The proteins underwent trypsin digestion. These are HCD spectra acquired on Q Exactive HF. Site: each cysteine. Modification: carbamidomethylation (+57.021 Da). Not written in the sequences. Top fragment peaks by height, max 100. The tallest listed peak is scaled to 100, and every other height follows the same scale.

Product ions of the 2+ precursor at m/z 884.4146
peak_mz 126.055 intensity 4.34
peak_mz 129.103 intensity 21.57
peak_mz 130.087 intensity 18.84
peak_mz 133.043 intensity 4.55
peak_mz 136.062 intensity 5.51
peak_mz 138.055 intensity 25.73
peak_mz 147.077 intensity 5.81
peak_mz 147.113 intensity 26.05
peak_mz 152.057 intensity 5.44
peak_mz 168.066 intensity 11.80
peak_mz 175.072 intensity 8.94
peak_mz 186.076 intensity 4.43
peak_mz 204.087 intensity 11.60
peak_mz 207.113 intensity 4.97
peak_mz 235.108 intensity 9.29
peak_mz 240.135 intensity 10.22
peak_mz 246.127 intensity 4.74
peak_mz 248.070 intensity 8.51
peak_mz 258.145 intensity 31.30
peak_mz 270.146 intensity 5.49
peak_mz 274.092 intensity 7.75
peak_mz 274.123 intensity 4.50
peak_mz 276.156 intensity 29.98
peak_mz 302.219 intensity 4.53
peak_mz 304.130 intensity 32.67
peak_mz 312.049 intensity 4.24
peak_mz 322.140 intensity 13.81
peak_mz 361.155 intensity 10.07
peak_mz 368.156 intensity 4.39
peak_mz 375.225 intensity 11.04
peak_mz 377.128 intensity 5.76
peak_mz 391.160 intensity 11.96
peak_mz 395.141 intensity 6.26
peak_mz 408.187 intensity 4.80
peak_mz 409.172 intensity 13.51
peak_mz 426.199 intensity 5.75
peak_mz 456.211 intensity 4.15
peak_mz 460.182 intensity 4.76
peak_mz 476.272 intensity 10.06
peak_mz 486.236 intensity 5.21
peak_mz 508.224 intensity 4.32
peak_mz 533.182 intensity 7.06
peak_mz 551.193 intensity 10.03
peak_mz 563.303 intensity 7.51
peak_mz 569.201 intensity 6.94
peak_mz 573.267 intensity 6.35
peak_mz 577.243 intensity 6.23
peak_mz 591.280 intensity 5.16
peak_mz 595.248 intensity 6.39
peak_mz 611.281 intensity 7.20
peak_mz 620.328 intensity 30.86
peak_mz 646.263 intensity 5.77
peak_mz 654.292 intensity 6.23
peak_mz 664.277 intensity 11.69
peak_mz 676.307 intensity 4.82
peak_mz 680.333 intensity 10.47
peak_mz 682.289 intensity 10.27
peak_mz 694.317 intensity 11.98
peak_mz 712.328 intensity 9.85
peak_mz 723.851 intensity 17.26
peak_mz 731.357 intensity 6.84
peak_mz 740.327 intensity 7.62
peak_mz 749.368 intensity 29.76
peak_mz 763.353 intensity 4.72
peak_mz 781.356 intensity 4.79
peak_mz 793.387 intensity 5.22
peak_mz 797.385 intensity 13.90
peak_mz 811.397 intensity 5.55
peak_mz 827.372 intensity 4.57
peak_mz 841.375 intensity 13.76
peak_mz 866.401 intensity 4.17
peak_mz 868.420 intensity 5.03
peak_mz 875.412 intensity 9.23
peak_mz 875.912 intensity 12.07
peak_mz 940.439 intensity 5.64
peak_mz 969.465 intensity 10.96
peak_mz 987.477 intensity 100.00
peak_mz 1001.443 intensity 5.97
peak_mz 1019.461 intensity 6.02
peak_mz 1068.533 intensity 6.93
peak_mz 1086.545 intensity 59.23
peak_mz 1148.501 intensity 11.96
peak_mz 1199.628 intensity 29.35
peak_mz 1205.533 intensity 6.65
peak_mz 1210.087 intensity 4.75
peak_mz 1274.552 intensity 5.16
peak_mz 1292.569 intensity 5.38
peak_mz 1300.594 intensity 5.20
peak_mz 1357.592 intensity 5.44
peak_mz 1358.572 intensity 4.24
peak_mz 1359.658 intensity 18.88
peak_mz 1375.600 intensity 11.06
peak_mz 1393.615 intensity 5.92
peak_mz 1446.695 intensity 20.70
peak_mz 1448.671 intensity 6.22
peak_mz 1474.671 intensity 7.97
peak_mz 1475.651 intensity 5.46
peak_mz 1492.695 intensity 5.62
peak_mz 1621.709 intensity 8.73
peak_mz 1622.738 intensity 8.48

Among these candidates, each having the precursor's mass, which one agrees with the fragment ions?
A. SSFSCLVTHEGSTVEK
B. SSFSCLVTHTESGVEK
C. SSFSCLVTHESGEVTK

Chosen: A (SSFSCLVTHEGSTVEK). The counts of b and y ions that match are 27 for A, 22 for B and 22 for C.

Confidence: very strong, 99%
Fragment matches: 129.103 = y1-H2O | 130.087 = y1-NH3 | 133.043 = Imm-C(cam) | 147.077 = a2 | 147.113 = y1 | 175.072 = b2 | 207.113 = SF-CO internal | 235.108 = SF internal | 246.127 = CL-CO internal | 248.070 = SC internal | 258.145 = y2-H2O | 274.123 = CL internal | 276.156 = y2 | 304.130 = b3-H2O | 322.140 = b3 | 361.155 = SCL internal | 368.156 = THE internal | 375.225 = y3 | 377.128 = FSC-H2O internal | 391.160 = b4-H2O | 395.141 = FSC internal | 409.172 = b4 | 476.272 = y4 | 508.224 = FSCL internal | 551.193 = b5-H2O | 563.303 = y5 | 569.201 = b5 | 620.328 = y6 | 654.292 = a6 | 664.277 = b6-H2O | 680.333 = y12++ | 682.289 = b6 | 723.851 = y13++ | 731.357 = y7-H2O | 749.368 = y7 | 763.353 = b7-H2O | 781.356 = b7 | 797.385 = y14++ | 868.420 = y8-H2O | 875.412 = prec-H2O++ | 875.912 = prec-NH3++ | 969.465 = y9-H2O | 987.477 = y9 | 1001.443 = b9-H2O | 1019.461 = b9 | 1068.533 = y10-H2O | 1086.545 = y10 | 1148.501 = b10 | 1199.628 = y11 | 1205.533 = b11 | 1274.552 = b12-H2O | 1292.569 = b12 | 1359.658 = y12 | 1375.600 = b13-H2O | 1393.615 = b13 | 1446.695 = y13 | 1474.671 = b14-H2O | 1621.709 = b15